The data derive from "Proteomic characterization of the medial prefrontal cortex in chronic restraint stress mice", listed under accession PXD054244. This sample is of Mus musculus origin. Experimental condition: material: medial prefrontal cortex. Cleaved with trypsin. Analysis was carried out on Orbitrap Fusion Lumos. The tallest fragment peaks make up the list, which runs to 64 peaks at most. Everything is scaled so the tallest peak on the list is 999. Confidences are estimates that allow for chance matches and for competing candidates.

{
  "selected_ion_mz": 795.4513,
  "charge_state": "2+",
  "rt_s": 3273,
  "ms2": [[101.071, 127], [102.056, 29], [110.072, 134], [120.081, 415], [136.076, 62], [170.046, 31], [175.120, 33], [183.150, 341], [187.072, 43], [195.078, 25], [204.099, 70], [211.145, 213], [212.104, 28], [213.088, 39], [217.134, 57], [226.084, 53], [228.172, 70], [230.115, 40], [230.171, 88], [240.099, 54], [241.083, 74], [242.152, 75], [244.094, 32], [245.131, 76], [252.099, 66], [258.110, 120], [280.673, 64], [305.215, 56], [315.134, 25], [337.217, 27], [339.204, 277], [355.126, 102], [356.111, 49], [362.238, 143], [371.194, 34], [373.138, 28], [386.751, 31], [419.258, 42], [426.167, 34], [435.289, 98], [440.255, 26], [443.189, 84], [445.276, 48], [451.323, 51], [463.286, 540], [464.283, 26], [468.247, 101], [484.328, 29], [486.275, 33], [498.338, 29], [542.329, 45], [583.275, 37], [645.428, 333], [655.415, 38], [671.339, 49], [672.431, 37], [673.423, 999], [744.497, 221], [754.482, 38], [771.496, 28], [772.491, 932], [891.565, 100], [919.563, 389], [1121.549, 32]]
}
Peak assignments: {"y2 +NA": 204.099, "y6": 671.339, "b1 +[TMTpro]-G": 362.238, "b2 +T": 463.286, "b4 +PL": 673.423, "b5 +V": 772.491, "b6 +F": 919.563, "y2-17": 187.072, "y3-18": 315.134, "y4-18": 443.189, "b2-18": 445.276, "b3-18": 542.329, "b4-18": 655.415, "b5-18": 754.482, "a2": 435.289, "a4": 645.428, "a5": 744.497, "a6": 891.565, "int(PL-28)": 183.150, "int(PL)": 211.145, "int(FP-28)": 217.134, "int(EN-18)": 226.084, "int(QE-28)": 230.115, "int(QE-18)": 240.099, "int(LQ)": 242.152, "int(EN)": 244.094, "int(FP)": 245.131, "int(QE)": 258.110, "int(PLQ)": 339.204, "int(LQE)": 371.194, "int(PLQE)": 468.247, "int(FPLQ)": 486.275, "imm Q": 101.071, "imm E": 102.056, "imm F": 120.081, "tag ion": 305.215}
Peptide: [TMTpro]-GTPLVFPLQENA (99%)
Mods: a TMTpro tag on the N-terminus; Monoisotopic mass: 1588.8785 Da; Error: +6.0 ppm; Intensity explained: 83%; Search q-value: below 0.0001; Protein: Sodium/hydrogen exchanger 7 (Slc9a7, Q8BLV3); Location: 715-726; Species: Mus musculus